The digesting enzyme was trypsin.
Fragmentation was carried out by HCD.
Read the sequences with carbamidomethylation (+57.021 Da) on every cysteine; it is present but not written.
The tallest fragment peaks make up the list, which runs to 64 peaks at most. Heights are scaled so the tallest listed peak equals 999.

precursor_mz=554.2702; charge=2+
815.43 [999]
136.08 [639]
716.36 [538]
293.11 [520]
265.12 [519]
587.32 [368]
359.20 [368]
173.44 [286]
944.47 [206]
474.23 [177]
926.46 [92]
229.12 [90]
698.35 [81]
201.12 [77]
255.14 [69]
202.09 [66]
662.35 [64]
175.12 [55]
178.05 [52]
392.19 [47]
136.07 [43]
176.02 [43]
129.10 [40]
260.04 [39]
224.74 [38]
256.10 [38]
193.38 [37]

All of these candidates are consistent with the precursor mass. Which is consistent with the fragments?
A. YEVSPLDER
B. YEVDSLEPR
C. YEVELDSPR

C

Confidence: secure, 99%
Interpreted peaks: 136.08 (immonium Y) | 175.12 (y1+) | 201.12 (int. EV-CO) | 229.12 (int. EV) | 255.14 (y2-NH3+) | 265.12 (a2+) | 293.11 (b2+) | 359.20 (y3+) | 392.19 (b3+) | 474.23 (y4+) | 587.32 (y5+) | 698.35 (y6-H2O+) | 716.36 (y6+) | 815.43 (y7+) | 926.46 (y8-H2O+) | 944.47 (y8+)